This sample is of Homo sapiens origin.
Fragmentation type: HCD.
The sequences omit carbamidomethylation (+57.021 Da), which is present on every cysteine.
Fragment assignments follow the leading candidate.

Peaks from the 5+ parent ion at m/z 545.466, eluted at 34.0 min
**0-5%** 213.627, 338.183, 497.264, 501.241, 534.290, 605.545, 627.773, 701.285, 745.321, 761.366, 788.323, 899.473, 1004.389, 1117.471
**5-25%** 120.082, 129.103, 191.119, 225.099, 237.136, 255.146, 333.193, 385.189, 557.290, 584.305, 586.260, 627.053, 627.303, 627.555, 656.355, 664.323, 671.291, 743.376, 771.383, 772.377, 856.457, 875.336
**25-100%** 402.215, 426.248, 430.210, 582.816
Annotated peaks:
- imm. F, 120.082
- a2, 191.119
- y4 2+, 213.627
- y2-NH3, 255.146
- int. SHL, 338.183
- y4, 426.248
- y10 2+, 534.290
- y5, 557.290
- y11 2+, 582.816
- y6, 656.355
- y7, 771.383
- y8, 899.473
Ranking:
  AFSHLESSDGEAGRDPPAKDVMPGPR [90%]
Chemical formula: C115H179N35O40S; Intensity explained: 37%; Bonds covered: 7 of 25; Protein match: Adhesion G protein-coupled receptor E5 (ADGRE5, P48960); Protein positions: 465-490; Organism: Homo sapiens; Measured neutral mass: 2722.294 Da